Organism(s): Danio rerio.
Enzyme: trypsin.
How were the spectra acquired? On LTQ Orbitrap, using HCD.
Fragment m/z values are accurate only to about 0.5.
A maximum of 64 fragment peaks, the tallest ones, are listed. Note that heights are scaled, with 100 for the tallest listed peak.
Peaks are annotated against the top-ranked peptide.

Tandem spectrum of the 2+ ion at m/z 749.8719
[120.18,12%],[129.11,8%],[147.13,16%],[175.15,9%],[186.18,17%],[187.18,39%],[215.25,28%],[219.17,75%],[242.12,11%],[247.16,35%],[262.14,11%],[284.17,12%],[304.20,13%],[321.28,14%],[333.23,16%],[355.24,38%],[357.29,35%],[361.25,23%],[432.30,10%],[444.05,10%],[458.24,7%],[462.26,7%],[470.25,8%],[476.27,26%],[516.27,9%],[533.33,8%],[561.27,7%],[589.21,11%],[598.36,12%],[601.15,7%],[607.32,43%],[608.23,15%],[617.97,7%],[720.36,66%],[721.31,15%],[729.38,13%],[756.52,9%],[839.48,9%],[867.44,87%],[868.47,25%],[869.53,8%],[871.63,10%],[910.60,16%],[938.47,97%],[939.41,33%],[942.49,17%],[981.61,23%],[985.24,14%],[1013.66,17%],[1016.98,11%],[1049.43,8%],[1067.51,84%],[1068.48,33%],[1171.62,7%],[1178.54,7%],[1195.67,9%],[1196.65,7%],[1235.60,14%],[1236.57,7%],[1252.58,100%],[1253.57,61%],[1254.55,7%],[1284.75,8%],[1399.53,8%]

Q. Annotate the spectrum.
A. [(1252.58, "y11"), (938.47, "y8"), (867.44, "y7"), (1067.51, "y9"), (219.17, "a2"), (720.36, "y6"), (1253.57, "y11 isotope"), (607.32, "y5"), (247.16, "b2"), (939.41, "y8 isotope"), (1068.48, "y9 isotope"), (476.27, "y4"), (868.47, "y7 isotope"), (361.25, "y3"), (721.31, "y6 isotope"), (608.23, "y5 isotope"), (1235.60, "y11-17"), (304.20, "b3"), (598.36, "y10^2"), (120.18, "F immonium"), (262.14, "y2"), (589.21, "y5-18 or y10-18^2"), (432.30, "b4"), (1195.67, "y10"), (175.15, "y1"), (533.33, "a5"), (1399.53, "y12"), (1049.43, "y9-18"), (1236.57, "y11-17 isotope"), (561.27, "b5"), (1178.54, "y10-17"), (1196.65, "y10 isotope"), (458.24, "y4-18"), (617.97, "y11-18^2")]

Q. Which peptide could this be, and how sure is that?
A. VFGQEAFLMDVSR 99%

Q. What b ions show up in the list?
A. b2, b3, b4 and b5.

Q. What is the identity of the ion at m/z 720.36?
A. m/z 720.36 is labelled y6, which refers to the last 6 residues (LMDVSR), charge 1+.

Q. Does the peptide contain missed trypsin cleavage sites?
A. No missed cleavages.